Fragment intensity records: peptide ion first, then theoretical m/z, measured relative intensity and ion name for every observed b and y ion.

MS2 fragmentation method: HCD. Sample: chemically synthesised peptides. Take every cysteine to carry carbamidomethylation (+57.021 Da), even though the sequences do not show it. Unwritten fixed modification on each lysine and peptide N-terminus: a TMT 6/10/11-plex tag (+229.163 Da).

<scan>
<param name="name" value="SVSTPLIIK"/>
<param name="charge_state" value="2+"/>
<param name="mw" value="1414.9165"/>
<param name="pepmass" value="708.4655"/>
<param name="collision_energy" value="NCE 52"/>
<msms>
  <p mz="317.2022" ab="999" assignment="b1"/>
  <p mz="358.2676" ab="10" assignment="y4++"/>
  <p mz="376.2757" ab="340" assignment="y1"/>
  <p mz="416.2707" ab="400" assignment="b2"/>
  <p mz="489.3598" ab="170" assignment="y2"/>
  <p mz="503.3027" ab="390" assignment="b3"/>
  <p mz="602.4438" ab="50" assignment="y3"/>
  <p mz="604.3503" ab="230" assignment="b4"/>
  <p mz="701.4031" ab="10" assignment="b5"/>
  <p mz="715.5280" ab="10" assignment="y4"/>
  <p mz="812.5807" ab="20" assignment="y5"/>
  <p mz="814.4872" ab="40" assignment="b6"/>
</msms>
</scan>

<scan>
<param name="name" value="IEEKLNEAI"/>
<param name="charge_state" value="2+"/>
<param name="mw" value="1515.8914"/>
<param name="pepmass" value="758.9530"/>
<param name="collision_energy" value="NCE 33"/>
<msms>
  <p mz="203.1390" ab="10" assignment="y2"/>
  <p mz="343.2543" ab="190" assignment="b1"/>
  <p mz="472.2969" ab="130" assignment="b2"/>
  <p mz="479.8023" ab="130" assignment="b4++"/>
  <p mz="536.3444" ab="170" assignment="b5++"/>
  <p mz="593.3658" ab="310" assignment="b6++"/>
  <p mz="601.3395" ab="90" assignment="b3"/>
  <p mz="657.8871" ab="999" assignment="b7++"/>
  <p mz="693.4056" ab="779" assignment="b8++"/>
  <p mz="916.5665" ab="60" assignment="y6"/>
  <p mz="958.5974" ab="20" assignment="b4"/>
  <p mz="1045.6091" ab="60" assignment="y7"/>
  <p mz="1071.6814" ab="20" assignment="b5"/>
  <p mz="1174.6517" ab="110" assignment="y8"/>
</msms>
</scan>

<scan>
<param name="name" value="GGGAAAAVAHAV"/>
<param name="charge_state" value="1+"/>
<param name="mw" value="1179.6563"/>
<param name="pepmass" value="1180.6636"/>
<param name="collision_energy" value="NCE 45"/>
<msms>
  <p mz="287.1917" ab="120" assignment="b1"/>
  <p mz="326.1823" ab="50" assignment="y3"/>
  <p mz="344.2131" ab="120" assignment="b2"/>
  <p mz="401.2346" ab="370" assignment="b3"/>
  <p mz="472.2717" ab="799" assignment="b4"/>
  <p mz="543.3088" ab="999" assignment="b5"/>
  <p mz="614.3459" ab="819" assignment="b6"/>
  <p mz="685.3831" ab="370" assignment="b7"/>
  <p mz="784.4515" ab="80" assignment="b8"/>
  <p mz="855.4886" ab="20" assignment="b9"/>
</msms>
</scan>

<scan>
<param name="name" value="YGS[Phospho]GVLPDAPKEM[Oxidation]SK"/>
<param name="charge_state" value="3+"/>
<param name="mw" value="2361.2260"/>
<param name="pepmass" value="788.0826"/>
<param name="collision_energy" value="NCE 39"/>
<msms>
  <p mz="376.2757" ab="999" assignment="y1"/>
  <p mz="393.2336" ab="619" assignment="b1"/>
  <p mz="450.2550" ab="420" assignment="b2"/>
  <p mz="463.3078" ab="430" assignment="y2"/>
  <p mz="597.3519" ab="130" assignment="y6++"/>
  <p mz="610.3431" ab="50" assignment="y3"/>
  <p mz="632.8704" ab="270" assignment="y7++"/>
  <p mz="738.9103" ab="120" assignment="y9++"/>
  <p mz="773.3433" ab="170" assignment="b5"/>
  <p mz="795.4523" ab="40" assignment="y10++"/>
  <p mz="886.4273" ab="120" assignment="b6"/>
  <p mz="1098.5070" ab="70" assignment="b8"/>
</msms>
</scan>

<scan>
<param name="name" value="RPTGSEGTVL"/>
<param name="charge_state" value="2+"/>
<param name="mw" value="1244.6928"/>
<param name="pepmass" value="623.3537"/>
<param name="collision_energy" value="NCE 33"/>
<msms>
  <p mz="132.1019" ab="60" assignment="y1"/>
  <p mz="231.1703" ab="170" assignment="y2"/>
  <p mz="364.7163" ab="20" assignment="b5++"/>
  <p mz="386.2713" ab="80" assignment="b1"/>
  <p mz="429.2375" ab="230" assignment="b6++"/>
  <p mz="457.7483" ab="70" assignment="b7++"/>
  <p mz="508.2721" ab="849" assignment="b8++"/>
  <p mz="557.8063" ab="999" assignment="b9++"/>
  <p mz="857.4678" ab="40" assignment="b6"/>
  <p mz="860.4360" ab="20" assignment="y9"/>
  <p mz="914.4893" ab="40" assignment="b7"/>
  <p mz="1015.5370" ab="180" assignment="b8"/>
  <p mz="1114.6053" ab="40" assignment="b9"/>
</msms>
</scan>

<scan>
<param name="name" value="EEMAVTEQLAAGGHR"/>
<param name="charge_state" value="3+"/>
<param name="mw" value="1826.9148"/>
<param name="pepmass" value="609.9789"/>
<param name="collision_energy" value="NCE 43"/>
<msms>
  <p mz="175.1190" ab="330" assignment="y1"/>
  <p mz="213.6140" ab="30" assignment="y4++"/>
  <p mz="249.1326" ab="20" assignment="y5++"/>
  <p mz="312.1779" ab="30" assignment="y2"/>
  <p mz="359.2128" ab="110" assignment="b1"/>
  <p mz="369.1993" ab="30" assignment="y3"/>
  <p mz="426.2208" ab="190" assignment="y4"/>
  <p mz="488.2554" ab="370" assignment="b2"/>
  <p mz="497.2579" ab="280" assignment="y5"/>
  <p mz="568.2950" ab="490" assignment="y6"/>
  <p mz="619.2959" ab="579" assignment="b3"/>
  <p mz="681.3791" ab="250" assignment="y7"/>
  <p mz="690.3330" ab="999" assignment="b4"/>
  <p mz="789.4014" ab="340" assignment="b5"/>
  <p mz="809.4377" ab="90" assignment="y8"/>
  <p mz="890.4491" ab="110" assignment="b6"/>
  <p mz="938.4802" ab="40" assignment="y9"/>
  <p mz="1019.4917" ab="70" assignment="b7"/>
  <p mz="1039.5280" ab="30" assignment="y10"/>
  <p mz="1147.5503" ab="20" assignment="b8"/>
</msms>
</scan>

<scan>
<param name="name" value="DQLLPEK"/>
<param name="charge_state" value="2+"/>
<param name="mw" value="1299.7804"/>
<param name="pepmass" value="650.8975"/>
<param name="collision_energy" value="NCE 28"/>
<msms>
  <p mz="345.1971" ab="280" assignment="b1"/>
  <p mz="376.2757" ab="250" assignment="y1"/>
  <p mz="473.2557" ab="170" assignment="b2"/>
  <p mz="505.3183" ab="20" assignment="y2"/>
  <p mz="586.3398" ab="340" assignment="b3"/>
  <p mz="602.3711" ab="999" assignment="y3"/>
  <p mz="699.4238" ab="789" assignment="b4"/>
  <p mz="715.4551" ab="220" assignment="y4"/>
  <p mz="828.5392" ab="60" assignment="y5"/>
  <p mz="925.5192" ab="70" assignment="b6"/>
  <p mz="956.5978" ab="90" assignment="y6"/>
</msms>
</scan>

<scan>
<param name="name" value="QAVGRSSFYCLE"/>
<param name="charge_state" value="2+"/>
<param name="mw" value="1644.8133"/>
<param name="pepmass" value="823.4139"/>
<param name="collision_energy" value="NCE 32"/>
<msms>
  <p mz="148.0604" ab="60" assignment="y1"/>
  <p mz="261.1445" ab="100" assignment="y2"/>
  <p mz="358.2288" ab="270" assignment="b1"/>
  <p mz="414.7481" ab="40" assignment="b6++"/>
  <p mz="421.1751" ab="110" assignment="y3"/>
  <p mz="429.2659" ab="160" assignment="b2"/>
  <p mz="458.2641" ab="100" assignment="b7++"/>
  <p mz="528.3343" ab="200" assignment="b3"/>
  <p mz="531.7983" ab="160" assignment="b8++"/>
  <p mz="613.3300" ab="260" assignment="b9++"/>
  <p mz="693.3453" ab="999" assignment="b10++"/>
  <p mz="749.8873" ab="649" assignment="b11++"/>
  <p mz="1062.5894" ab="110" assignment="b8"/>
  <p mz="1118.4935" ab="270" assignment="y9"/>
  <p mz="1217.5619" ab="230" assignment="y10"/>
  <p mz="1225.6527" ab="160" assignment="b9"/>
  <p mz="1288.5990" ab="569" assignment="y11"/>
  <p mz="1385.6833" ab="110" assignment="b10"/>
</msms>
</scan>

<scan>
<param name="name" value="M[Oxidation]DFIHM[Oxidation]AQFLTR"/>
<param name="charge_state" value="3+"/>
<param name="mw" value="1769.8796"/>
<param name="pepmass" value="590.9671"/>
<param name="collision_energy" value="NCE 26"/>
<msms>
  <p mz="175.1190" ab="222" assignment="y1"/>
  <p mz="445.2256" ab="999" assignment="b5++"/>
  <p mz="492.2325" ab="333" assignment="b2"/>
  <p mz="510.2582" ab="888" assignment="y8++"/>
  <p mz="518.7433" ab="666" assignment="b6++"/>
  <p mz="536.3191" ab="222" assignment="y4"/>
  <p mz="554.2618" ab="333" assignment="b7++"/>
  <p mz="618.2911" ab="111" assignment="b8++"/>
  <p mz="639.3010" ab="333" assignment="b3"/>
  <p mz="640.3344" ab="444" assignment="y10++"/>
  <p mz="664.3777" ab="333" assignment="y5"/>
  <p mz="735.4148" ab="888" assignment="y6"/>
  <p mz="752.3850" ab="777" assignment="b4"/>
  <p mz="882.4502" ab="666" assignment="y7"/>
  <p mz="1019.5091" ab="111" assignment="y8"/>
</msms>
</scan>

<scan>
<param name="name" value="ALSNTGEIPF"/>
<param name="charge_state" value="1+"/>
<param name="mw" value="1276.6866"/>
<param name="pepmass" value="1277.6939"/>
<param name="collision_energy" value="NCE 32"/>
<msms>
  <p mz="263.1390" ab="30" assignment="y2"/>
  <p mz="301.2073" ab="80" assignment="b1"/>
  <p mz="414.2914" ab="100" assignment="b2"/>
  <p mz="501.3234" ab="70" assignment="b3"/>
  <p mz="615.3663" ab="100" assignment="b4"/>
  <p mz="716.4140" ab="90" assignment="b5"/>
  <p mz="773.4355" ab="100" assignment="b6"/>
  <p mz="902.4781" ab="999" assignment="b7"/>
  <p mz="1015.5621" ab="360" assignment="b8"/>
</msms>
</scan>

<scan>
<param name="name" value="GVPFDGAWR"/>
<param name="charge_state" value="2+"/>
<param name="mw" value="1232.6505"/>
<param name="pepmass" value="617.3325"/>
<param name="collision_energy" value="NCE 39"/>
<msms>
  <p mz="175.1190" ab="360" assignment="y1"/>
  <p mz="245.1321" ab="20" assignment="y4++"/>
  <p mz="287.1917" ab="370" assignment="b1"/>
  <p mz="361.1983" ab="30" assignment="y2"/>
  <p mz="386.2601" ab="609" assignment="b2"/>
  <p mz="424.7061" ab="10" assignment="y7++"/>
  <p mz="432.2354" ab="10" assignment="y3"/>
  <p mz="483.3128" ab="10" assignment="b3"/>
  <p mz="489.2568" ab="999" assignment="y4"/>
  <p mz="604.2838" ab="30" assignment="y5"/>
  <p mz="630.3813" ab="40" assignment="b4"/>
  <p mz="745.4082" ab="270" assignment="b5"/>
  <p mz="751.3522" ab="20" assignment="y6"/>
  <p mz="802.4297" ab="110" assignment="b6"/>
  <p mz="848.4050" ab="230" assignment="y7"/>
  <p mz="873.4668" ab="150" assignment="b7"/>
  <p mz="947.4734" ab="20" assignment="y8"/>
</msms>
</scan>

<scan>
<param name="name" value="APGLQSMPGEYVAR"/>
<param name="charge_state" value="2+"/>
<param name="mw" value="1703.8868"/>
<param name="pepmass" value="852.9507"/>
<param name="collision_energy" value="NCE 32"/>
<msms>
  <p mz="175.1190" ab="200" assignment="y1"/>
  <p mz="246.1561" ab="30" assignment="y2"/>
  <p mz="301.2073" ab="999" assignment="b1"/>
  <p mz="345.2245" ab="10" assignment="y3"/>
  <p mz="398.2601" ab="20" assignment="b2"/>
  <p mz="455.2816" ab="60" assignment="b3"/>
  <p mz="508.2878" ab="150" assignment="y4"/>
  <p mz="568.3656" ab="110" assignment="b4"/>
  <p mz="637.3304" ab="10" assignment="y5"/>
  <p mz="694.3519" ab="40" assignment="y6"/>
  <p mz="696.4242" ab="100" assignment="b5"/>
  <p mz="702.8506" ab="240" assignment="y13++"/>
  <p mz="783.4562" ab="120" assignment="b6"/>
  <p mz="791.4046" ab="370" assignment="y7"/>
  <p mz="914.4967" ab="240" assignment="b7"/>
  <p mz="922.4451" ab="90" assignment="y8"/>
  <p mz="1009.4772" ab="210" assignment="y9"/>
  <p mz="1068.5709" ab="10" assignment="b9"/>
  <p mz="1137.5358" ab="110" assignment="y10"/>
  <p mz="1197.6135" ab="70" assignment="b10"/>
  <p mz="1250.6198" ab="40" assignment="y11"/>
  <p mz="1307.6412" ab="90" assignment="y12"/>
  <p mz="1360.6769" ab="50" assignment="b11"/>
  <p mz="1404.6940" ab="809" assignment="y13"/>
  <p mz="1459.7452" ab="30" assignment="b12"/>
  <p mz="1530.7823" ab="80" assignment="b13"/>
</msms>
</scan>